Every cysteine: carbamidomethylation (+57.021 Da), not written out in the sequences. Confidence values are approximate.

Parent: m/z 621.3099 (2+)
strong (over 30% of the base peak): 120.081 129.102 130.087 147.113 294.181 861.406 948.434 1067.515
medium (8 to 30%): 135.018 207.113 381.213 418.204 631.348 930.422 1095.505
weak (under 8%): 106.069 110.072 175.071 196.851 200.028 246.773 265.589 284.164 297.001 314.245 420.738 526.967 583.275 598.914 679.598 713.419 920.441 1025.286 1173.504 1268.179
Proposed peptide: SSSRQLSDSFK (prob. 99%)
Elemental formula: C51H84N16O20 | Share of listed intensity explained: 83% | Bonds covered: 6 of 10 | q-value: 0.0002 | Stretches of unproven order: S3-R4, Q5-L6, S7-D8
Labelled peaks: [(147.113, "y1+"), (294.181, "y2+"), (381.213, "y3+"), (583.275, "y5+"), (175.071, "b2+"), (418.204, "b4+"), (861.406, "b8+"), (948.434, "b9+"), (1095.505, "b10+"), (129.102, "y1-H2O+"), (130.087, "y1-NH3+"), (930.422, "b9-H2O+"), (920.441, "a9+"), (1067.515, "a10+"), (120.081, "imm. F")]

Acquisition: The sample was obtained from Mus musculus. Experimental condition: fraction: SAX fraction pH 11. The digest was prepared with trypsin. Ions fragmented via HCD.